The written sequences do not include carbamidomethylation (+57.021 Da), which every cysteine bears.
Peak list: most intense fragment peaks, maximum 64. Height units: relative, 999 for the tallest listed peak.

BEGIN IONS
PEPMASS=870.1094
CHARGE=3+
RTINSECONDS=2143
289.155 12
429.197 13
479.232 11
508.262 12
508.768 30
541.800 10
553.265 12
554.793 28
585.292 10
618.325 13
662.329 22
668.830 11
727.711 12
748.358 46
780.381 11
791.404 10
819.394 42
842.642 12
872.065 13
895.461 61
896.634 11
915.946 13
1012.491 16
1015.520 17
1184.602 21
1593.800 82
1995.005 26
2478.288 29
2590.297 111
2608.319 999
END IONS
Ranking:
  IEADGKFPHLLSNGNPVASGSLDGGR	60%
Ion assignments:
mz,ion
429.197,b4
508.262,y11++
554.793,b10++
748.358,y8
819.394,y9
895.461,b17++
1015.520,y11
1593.800,b15
1995.005,y20
2608.319,p

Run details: Source species: Caulobacter vibrioides NA1000. The sample: strain: NA1000; material: whole cells. Digestion protease: trypsin. MS used: timsTOF Pro.